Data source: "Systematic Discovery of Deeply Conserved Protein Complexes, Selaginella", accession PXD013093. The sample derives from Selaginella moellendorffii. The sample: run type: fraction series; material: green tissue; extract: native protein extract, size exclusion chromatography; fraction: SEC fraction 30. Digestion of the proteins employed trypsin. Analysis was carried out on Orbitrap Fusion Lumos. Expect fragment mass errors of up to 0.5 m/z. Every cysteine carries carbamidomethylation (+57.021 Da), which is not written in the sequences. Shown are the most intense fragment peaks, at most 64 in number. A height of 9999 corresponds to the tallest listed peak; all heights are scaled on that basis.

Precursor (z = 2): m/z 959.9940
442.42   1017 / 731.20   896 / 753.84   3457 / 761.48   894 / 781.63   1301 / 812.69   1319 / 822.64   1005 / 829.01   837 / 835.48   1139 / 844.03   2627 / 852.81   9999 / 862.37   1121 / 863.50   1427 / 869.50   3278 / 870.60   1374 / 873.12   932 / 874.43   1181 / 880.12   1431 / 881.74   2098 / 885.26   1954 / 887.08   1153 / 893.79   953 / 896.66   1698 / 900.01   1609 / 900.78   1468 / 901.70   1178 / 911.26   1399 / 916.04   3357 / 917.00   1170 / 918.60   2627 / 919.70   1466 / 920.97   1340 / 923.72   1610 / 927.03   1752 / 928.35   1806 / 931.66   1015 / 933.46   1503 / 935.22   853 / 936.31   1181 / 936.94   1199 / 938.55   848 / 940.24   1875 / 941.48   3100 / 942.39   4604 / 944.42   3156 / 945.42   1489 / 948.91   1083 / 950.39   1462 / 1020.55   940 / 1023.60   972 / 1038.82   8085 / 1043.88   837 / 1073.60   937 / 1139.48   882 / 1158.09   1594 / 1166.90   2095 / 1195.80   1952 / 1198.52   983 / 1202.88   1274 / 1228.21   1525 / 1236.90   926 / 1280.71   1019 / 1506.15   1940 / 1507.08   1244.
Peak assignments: y9 = 941.48, y10 +P = 1038.82, y11 +Q = 1166.90, y14 +PLE = 1506.15, y16(2+) +PT = 852.81, b8 = 881.74, y4-18 = 442.42, y9-18 = 923.72, y14(2+) or b7 = 753.84, y14 iso1 = 1507.08
Hits:
1) NTPTPLEQPPVEGVEPSK | 90%
Modifications: none; Elemental formula: C84H135N21O30; Mass error: +2.6 ppm; Intensity explained: 30%; Observed mass: 1917.973 Da